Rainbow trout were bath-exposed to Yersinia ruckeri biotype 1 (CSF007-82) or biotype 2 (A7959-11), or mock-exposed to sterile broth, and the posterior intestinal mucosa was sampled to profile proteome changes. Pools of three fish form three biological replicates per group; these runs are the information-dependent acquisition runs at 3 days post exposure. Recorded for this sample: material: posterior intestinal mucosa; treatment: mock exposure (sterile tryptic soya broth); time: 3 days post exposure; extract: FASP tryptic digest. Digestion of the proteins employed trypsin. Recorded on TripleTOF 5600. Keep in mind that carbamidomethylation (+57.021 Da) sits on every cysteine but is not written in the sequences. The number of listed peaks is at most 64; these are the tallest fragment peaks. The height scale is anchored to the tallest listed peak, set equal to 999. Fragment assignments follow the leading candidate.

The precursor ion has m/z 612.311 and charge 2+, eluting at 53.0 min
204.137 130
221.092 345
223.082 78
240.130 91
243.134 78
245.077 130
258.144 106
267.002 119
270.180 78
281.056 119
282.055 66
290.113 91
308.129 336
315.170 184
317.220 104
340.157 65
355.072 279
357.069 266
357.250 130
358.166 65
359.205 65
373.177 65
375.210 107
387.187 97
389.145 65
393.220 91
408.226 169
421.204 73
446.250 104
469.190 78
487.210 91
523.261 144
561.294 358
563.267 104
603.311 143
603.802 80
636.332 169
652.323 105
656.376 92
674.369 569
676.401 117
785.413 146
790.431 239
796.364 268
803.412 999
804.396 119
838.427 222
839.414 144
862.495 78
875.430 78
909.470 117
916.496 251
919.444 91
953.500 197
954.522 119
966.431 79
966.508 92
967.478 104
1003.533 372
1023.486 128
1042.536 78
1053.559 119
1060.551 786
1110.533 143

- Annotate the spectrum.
  y2: 204.137
y3: 317.220
y5: 561.294
y6: 674.369
y7: 803.412
y8: 916.496
y9: 1003.533
y10: 1060.551
b2: 221.092
b3: 308.129
b4: 421.204
y7-H2O: 785.413
y10-H2O: 1042.536
b3-H2O: 290.113
prec-H2O^2+: 603.311
prec-NH3^2+: 603.802
internal LE: 243.134
internal DE: 245.077
internal GSL: 258.144
internal GSLE: 387.187

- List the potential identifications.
  YGSLEIDELGK
Confidence: 99%
Close rivals: none found

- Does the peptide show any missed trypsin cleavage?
  Zero missed sites.

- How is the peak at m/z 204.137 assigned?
  The ion observed at m/z 204.137 is y2. It represents the last 2 residues (GK), charge 1+.

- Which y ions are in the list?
  y2, y3, y5, y6, y7, y8, y9 and y10.

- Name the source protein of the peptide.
  Phosphatidylethanolamine binding protein 1 (pebp1, A0A8C7PUI3), residues 38 to 48.